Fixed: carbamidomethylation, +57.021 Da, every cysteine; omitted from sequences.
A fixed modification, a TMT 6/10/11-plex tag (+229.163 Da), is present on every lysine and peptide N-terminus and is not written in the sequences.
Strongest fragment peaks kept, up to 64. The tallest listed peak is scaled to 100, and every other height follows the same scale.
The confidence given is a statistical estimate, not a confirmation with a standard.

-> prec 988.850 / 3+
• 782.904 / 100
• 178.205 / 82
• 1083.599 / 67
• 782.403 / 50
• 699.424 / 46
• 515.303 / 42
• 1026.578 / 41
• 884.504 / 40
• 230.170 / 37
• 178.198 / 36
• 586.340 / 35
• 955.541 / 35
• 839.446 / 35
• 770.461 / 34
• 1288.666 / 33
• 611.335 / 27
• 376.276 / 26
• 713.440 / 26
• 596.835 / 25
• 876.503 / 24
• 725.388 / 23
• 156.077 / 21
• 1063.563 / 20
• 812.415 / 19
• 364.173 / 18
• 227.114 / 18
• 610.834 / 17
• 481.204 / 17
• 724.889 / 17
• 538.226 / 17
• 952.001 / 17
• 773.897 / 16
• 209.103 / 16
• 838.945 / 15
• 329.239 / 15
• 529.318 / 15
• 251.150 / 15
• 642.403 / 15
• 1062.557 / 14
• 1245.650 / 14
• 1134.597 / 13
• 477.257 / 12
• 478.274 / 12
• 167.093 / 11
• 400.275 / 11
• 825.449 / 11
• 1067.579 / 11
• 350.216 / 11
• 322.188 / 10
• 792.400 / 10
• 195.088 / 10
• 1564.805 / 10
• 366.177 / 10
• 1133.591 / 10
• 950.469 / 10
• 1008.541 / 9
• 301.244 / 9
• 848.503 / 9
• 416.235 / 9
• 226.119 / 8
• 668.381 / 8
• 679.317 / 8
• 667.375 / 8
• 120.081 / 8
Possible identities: {"VADALANAAGHLDDLPGALSALSDLHAH": "99%"}
PTMs: only the fixed ones | Molecular formula: C126[13C]4H207N36[15N]O42 | Explained intensity: 57% | Peptide ends: one end was not made by the enzyme
Explained peaks:
- y1+ +H, 156.077
- y2+ +A, 227.114
- y3+ +H, 364.173
- y4+ +L, 477.257
- y6+ +SD, 679.317
- y7+ +L, 792.400
- y9+ +SA, 950.469
- y10+ +L, 1063.563
- y11+ +A, 1134.597
- y13+ +PG, 1288.666
- b1+ +V, 329.239
- b2+ +A, 400.275
- b3+ +D, 515.303
- b4+ +A, 586.340
- b5+ +L, 699.424
- b6+ +A, 770.461
- b7+ +N, 884.504
- b8+ +A, 955.541
- b9+ +A, 1026.578
- b10+ +G, 1083.599
- b11++ +H, 610.834
- b12++ +L, 667.375
- b13++ +D, 724.889
- b14++ +D, 782.403
- b15++ +L, 838.945
- y2-H2O+, 209.103
- a1+, 301.244
- GH-CO internal, 167.093
- GH internal, 195.088
- PGA internal, 226.119
- HL internal, 251.150
- LHA internal, 322.188
- HLD internal, 366.177
- HLDD internal, 481.204
- tag ion, 230.170
- b13++ iso1, 725.388

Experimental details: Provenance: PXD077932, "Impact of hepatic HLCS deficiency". The sample was taken from Mus musculus. Conditions of this sample: run type: fraction series; material: liver; genotype: Hlcs floxed; time: 24 h fasted; tmt mix: eGFP-injected control and iCre-injected Hlcs liver knockout; fraction: 9. Proteins were cut into peptides with trypsin. Mass spectrometer: Orbitrap Fusion Lumos. Fragmentation method: HCD.